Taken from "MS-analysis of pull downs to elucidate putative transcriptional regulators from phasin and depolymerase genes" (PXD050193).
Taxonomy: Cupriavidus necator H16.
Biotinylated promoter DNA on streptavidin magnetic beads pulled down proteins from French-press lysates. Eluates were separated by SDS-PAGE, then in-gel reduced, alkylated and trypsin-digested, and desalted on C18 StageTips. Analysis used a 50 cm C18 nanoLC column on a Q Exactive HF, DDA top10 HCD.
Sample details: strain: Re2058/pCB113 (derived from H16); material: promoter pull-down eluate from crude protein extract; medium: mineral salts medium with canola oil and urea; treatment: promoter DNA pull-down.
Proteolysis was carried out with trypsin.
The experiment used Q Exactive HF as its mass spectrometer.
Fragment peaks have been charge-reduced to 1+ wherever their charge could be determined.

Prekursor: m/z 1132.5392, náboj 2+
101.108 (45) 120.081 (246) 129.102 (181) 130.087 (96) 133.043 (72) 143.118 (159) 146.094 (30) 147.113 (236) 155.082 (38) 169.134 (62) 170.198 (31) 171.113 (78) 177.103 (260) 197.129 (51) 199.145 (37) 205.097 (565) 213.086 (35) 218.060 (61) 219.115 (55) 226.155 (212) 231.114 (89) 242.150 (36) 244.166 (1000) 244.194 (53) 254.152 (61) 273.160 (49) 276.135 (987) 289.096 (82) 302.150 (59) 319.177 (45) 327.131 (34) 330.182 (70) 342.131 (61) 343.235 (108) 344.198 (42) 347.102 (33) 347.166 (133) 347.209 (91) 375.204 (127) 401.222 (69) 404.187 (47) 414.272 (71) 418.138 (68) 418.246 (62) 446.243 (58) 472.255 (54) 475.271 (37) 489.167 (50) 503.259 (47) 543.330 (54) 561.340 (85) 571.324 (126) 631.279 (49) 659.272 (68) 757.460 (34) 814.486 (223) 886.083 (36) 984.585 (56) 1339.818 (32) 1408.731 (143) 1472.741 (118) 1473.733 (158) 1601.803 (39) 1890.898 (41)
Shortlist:
  GFAVAGC[Carbamidomethyl]EPDEM[Oxidation]GIGPVFAVPK (0.99)
Modifications: carbamidomethylation on C7 and oxidation on M12; Chemical formula: C101H154N24O31S2; Mass error: -0.7 ppm; Explained intensity: 83%; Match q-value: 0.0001; Precursor neutral mass: 2263.064 Da; Residues the ladder does not order: G1-F2, P9-M12, G13-I14, P16-V17
Matched peaks: 101.108 -> K immonium, 120.081 -> F immonium, 129.102 -> y(1)-H2O, 130.087 -> y(1)-NH3, 133.043 -> C(cam) immonium, 143.118 -> int(AV-CO), 147.113 -> y(1), 155.082 -> int(GP), 169.134 -> int(PV-CO), 171.113 -> int(AV), 177.103 -> a(2), 197.129 -> int(PV), 205.097 -> b(2), 213.086 -> int(PD), 218.060 -> int(GC[Carbamidomethyl]), 219.115 -> int(FA), 226.155 -> y(2)-H2O, 242.150 -> int(AVA), 244.166 -> y(2), 254.152 -> int(GPV), 276.135 -> b(3), 289.096 -> int(AGC[Carbamidomethyl]), 342.131 -> int(EPD), 343.235 -> y(3), 344.198 -> int(PVF), 347.102 -> int(GC[Carbamidomethyl]E), 347.209 -> a(4), 375.204 -> b(4), 401.222 -> int(GPVF), 414.272 -> y(4), 418.138 -> int(AGC[Carbamidomethyl]E), 418.246 -> a(5), 446.243 -> b(5), 489.167 -> int(PDEM[Oxidation]), 503.259 -> b(6), 561.340 -> y(5), 659.272 -> int(PDEM[Oxidation]GI), 757.460 -> y(7), 814.486 -> y(8), 984.585 -> y(10), 1472.741 -> y(14), 1473.733 -> y(14) isotope, 1601.803 -> y(15)